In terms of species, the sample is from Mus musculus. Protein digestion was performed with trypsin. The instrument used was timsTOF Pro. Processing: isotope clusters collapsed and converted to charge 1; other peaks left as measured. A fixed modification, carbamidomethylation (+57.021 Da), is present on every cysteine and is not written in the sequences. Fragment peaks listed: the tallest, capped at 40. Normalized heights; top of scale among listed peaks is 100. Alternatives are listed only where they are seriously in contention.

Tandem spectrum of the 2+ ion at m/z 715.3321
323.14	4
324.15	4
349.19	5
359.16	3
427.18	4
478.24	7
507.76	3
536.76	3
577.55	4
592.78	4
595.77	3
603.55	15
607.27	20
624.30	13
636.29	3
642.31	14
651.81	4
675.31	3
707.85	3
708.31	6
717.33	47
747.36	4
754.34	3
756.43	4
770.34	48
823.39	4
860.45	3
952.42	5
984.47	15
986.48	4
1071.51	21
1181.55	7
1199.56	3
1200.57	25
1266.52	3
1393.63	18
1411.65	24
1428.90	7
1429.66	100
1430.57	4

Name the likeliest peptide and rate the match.
ETQSK[hydroxyisobutyryl]YEEAMK [good, 90%]

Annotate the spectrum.
349.19 is y3 | 478.24 is y4 | 607.27 is y5 | 770.34 is y6 | 984.47 is y7 | 1071.51 is y8 | 1199.56 is y9 | 359.16 is b3 | 823.39 is b6 | 952.42 is b7 | 1181.55 is y9-H2O | 642.31 is b5-H2O | 1266.52 is b10-NH3 | 1429.66 is prec | 636.29 is internal-K[hydroxyisobutyryl]YEE

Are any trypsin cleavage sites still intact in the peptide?
No missed cleavages.

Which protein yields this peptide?
Ankycorbin (Rai14, Q9EP71), residues 488 to 498.

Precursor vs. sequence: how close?
By calculation the m/z is 715.3294, which means an error of +3.8 ppm.

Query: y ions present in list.
y3, y4, y5, y6, y7, y8 and y9.